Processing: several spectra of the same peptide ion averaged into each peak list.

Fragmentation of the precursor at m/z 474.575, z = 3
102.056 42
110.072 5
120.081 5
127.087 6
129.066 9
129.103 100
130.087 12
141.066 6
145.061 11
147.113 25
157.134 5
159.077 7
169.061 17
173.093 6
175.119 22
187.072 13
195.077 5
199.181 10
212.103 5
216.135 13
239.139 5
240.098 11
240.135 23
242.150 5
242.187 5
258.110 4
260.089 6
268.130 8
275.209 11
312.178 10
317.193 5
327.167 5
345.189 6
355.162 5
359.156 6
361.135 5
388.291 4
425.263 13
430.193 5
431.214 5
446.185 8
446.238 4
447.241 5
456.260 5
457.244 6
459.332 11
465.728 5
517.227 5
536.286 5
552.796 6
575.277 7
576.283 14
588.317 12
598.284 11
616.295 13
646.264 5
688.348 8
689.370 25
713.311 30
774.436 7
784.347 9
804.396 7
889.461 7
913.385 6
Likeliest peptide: EGVSKDDAEAL(+31.99)KK
Estimated probability: 0.90
Elemental formula: C58H100N16O25 | Theoretical neutral mass: 1420.7046 Da | Share of listed intensity explained: 48% | Bonds covered: 4 of 12 | From protein: Large ribosomal subunit protein bL12 (rplL, P0A7K2) | Protein's organism: Escherichia coli | Order taken from the database: E1-G2, V3-D6, D7-L11
Ions assigned: 102.056 is a1 | 129.103 is y1-H2O | 130.087 is y1-NH3 | 147.113 is y1 | 159.077 is a2 | 169.061 is b2-H2O | 187.072 is b2 | 268.130 is b3-H2O | 275.209 is y2 | 355.162 is b4-H2O | 359.156 is int KDD | 430.193 is int KDDA | 446.185 is int SKDD | 598.284 is b6-H2O | 616.295 is b6 | 713.311 is b7-H2O | 784.347 is b8-H2O | 913.385 is b9-H2O

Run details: The sample was sourced from Escherichia coli. For these spectra the fragmentation method was HCD.